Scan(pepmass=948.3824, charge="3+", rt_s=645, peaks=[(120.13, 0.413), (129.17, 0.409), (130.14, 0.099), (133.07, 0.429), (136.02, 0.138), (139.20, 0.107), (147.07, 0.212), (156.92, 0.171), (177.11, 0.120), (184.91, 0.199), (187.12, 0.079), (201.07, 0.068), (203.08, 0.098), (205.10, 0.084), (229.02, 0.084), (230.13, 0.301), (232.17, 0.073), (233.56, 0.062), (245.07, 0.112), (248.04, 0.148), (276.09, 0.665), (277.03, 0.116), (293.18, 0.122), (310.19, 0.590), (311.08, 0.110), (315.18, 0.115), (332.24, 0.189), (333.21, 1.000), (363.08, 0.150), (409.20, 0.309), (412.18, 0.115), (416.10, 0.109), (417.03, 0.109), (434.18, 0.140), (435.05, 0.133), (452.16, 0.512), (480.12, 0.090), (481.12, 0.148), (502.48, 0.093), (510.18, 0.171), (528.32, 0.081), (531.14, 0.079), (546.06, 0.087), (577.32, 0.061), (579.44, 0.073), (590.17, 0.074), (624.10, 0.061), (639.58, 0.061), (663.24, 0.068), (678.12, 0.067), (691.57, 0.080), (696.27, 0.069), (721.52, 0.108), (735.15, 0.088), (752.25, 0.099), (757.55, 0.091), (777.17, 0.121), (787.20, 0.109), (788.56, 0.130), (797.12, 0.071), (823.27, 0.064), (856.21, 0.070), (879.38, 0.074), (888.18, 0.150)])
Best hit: C(+57.02)DGFLDC(+57.02)SDESDEKAC(+57.02)SDELTVYK, 90%
Mods: carbamidomethylation on C1, carbamidomethylation on C7 and carbamidomethylation on C16 | Molecular formula: C115H175N29O49S3 | Calculated mass: 2842.1256 Da | Mass error: -0.1 ppm | Matched intensity: 52% | Cleavages seen: 8 of 23 | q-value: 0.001 | Precursor neutral mass: 2842.125 Da
Identified fragments: y(1) 147.07 | y(2) 310.19 | y(3) 409.20 | y(3)++ 205.10 | y(4) 510.18 | y(7)++ 434.18 | b(2) 276.09 | b(3) 333.21 | b(4) 480.12 | y(1)-H2O 129.17 | y(2)-NH3 293.18 | a(1) 133.07 | a(2) 248.04 | a(4) 452.16 | F immonium 120.13 | Y immonium 136.02

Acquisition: Digestion: trypsin. Instrument: Orbitrap Fusion Lumos. Low-resolution MS/MS; allow 0.5 m/z on fragment masses.